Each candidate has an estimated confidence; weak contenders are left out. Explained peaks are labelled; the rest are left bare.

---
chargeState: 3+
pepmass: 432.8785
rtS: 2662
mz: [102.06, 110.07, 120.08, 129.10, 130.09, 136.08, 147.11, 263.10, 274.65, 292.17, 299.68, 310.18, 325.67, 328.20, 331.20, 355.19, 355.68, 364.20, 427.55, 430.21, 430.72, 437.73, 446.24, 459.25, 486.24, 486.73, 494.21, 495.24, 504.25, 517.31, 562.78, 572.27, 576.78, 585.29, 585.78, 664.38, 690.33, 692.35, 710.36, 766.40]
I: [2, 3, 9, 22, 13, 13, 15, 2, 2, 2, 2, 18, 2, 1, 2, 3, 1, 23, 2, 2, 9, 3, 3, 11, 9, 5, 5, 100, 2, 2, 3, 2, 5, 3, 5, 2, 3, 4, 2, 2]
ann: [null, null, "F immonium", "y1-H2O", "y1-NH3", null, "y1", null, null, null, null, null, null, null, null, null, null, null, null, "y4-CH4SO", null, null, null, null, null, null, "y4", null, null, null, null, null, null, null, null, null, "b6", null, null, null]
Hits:
  SARNFNLPM(ox)CK (prob. 0.90)
Mods: oxidation on M9
Monoisotopic mass: 1295.6115 Da
Precursor error: +1.7 ppm
Backbone bonds with an ion: 3 of 10
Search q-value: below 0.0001
Protein: Succinyl-CoA:3-ketoacid coenzyme A transferase 1, mitochondrial (Oxct1, Q9D0K2)
Taxon: Mus musculus
Measured neutral mass: 1295.614 Da
Residues the ladder does not order: S1-N6, P8-C10

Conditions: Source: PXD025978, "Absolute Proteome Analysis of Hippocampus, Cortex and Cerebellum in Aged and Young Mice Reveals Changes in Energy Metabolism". Species: Mus musculus. Conditions of this sample: strain: C57BL/10J; extract: SDS lysate, MED FASP LysC and trypsin digest. Proteins were cut into peptides with trypsin. Spectra from Q Exactive HF, fragmentation method HCD.